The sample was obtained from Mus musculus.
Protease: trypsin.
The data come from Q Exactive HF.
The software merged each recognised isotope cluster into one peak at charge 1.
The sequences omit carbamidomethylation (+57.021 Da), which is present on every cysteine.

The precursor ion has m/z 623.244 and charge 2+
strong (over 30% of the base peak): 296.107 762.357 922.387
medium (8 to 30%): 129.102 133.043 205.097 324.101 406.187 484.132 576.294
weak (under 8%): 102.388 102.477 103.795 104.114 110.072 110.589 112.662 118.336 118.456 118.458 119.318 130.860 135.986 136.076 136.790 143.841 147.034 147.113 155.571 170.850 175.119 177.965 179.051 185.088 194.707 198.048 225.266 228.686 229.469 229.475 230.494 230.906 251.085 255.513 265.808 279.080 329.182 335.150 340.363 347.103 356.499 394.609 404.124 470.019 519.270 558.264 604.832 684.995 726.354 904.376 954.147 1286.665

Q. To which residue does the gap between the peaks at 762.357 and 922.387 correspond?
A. gap=160.030; residue=cysteine (C) with carbamidomethylation; residue mass=160.031

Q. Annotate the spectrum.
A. 133.04: a1 | 136.08: immonium Y | 175.12: y1 | 296.11: a2 | 324.10: b2 | 335.15: y2 | 347.10: int. CGE | 404.12: int. CGEG | 406.19: y3 | 484.13: b3 | 519.27: y4 | 576.29: y5 | 762.36: y7 | 904.38: y8-18 | 922.39: y8

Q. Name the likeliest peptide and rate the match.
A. CYCGEGLACR (almost certain)